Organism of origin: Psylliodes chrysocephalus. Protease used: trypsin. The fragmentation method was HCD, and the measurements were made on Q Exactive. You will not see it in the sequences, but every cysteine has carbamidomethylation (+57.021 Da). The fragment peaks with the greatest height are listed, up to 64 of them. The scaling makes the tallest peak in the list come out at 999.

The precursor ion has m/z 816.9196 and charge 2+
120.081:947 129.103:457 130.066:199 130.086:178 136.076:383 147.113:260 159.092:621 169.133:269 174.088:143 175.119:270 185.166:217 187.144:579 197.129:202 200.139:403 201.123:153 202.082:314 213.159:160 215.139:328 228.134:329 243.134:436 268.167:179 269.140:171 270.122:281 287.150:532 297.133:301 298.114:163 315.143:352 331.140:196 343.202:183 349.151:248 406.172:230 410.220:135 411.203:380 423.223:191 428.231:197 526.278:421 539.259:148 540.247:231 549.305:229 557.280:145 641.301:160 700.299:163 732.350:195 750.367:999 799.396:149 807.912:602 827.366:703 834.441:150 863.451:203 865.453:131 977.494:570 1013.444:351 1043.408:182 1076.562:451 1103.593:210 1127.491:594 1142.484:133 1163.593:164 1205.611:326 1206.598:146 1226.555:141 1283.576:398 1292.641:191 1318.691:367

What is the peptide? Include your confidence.
QWLEVNLPTEFEK (confidence 0.99)

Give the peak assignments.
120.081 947 immonium F
129.103 457 y1-H2O
130.066 199 unassigned
130.086 178 y1-NH3
136.076 383 unassigned
147.113 260 y1
159.092 621 immonium W
169.133 269 unassigned
174.088 143 unassigned
175.119 270 unassigned
185.166 217 unassigned
187.144 579 unassigned
197.129 202 unassigned
200.139 403 internal-NL-CO
201.123 153 unassigned
202.082 314 unassigned
213.159 160 unassigned
215.139 328 internal-LE-CO
228.134 329 internal-NL
243.134 436 internal-LE
268.167 179 unassigned
269.140 171 unassigned
270.122 281 unassigned
287.150 532 a2
297.133 301 b2-H2O
298.114 163 unassigned
315.143 352 b2
331.140 196 unassigned
343.202 183 unassigned
349.151 248 unassigned
406.172 230 unassigned
410.220 135 b3-H2O
411.203 380 b3-NH3
423.223 191 y3
428.231 197 b3
526.278 421 unassigned
539.259 148 b4-H2O
540.247 231 b4-NH3
549.305 229 unassigned
557.280 145 unassigned
641.301 160 unassigned
700.299 163 unassigned
732.350 195 y6-H2O
750.367 999 y6
799.396 149 unassigned
807.912 602 p-H2O 2+
827.366 703 unassigned
834.441 150 unassigned
863.451 203 y7
865.453 131 b7-H2O
977.494 570 y8
1013.444 351 unassigned
1043.408 182 unassigned
1076.562 451 y9
1103.593 210 unassigned
1127.491 594 unassigned
1142.484 133 unassigned
1163.593 164 unassigned
1205.611 326 y10
1206.598 146 unassigned
1226.555 141 unassigned
1283.576 398 unassigned
1292.641 191 unassigned
1318.691 367 y11
Probably mixed in: NSFGVNWGEDGFFR, charge 2, m/z 816.37; its peaks: 175.12 (y1), 202.08 (b2), 349.15 (b3), 406.17 (b4), 526.28 (y4), 641.30 (y5), 827.37 (y7), 1013.44 (y8), 1127.49 (y9), 1226.56 (y10), 1283.58 (y11)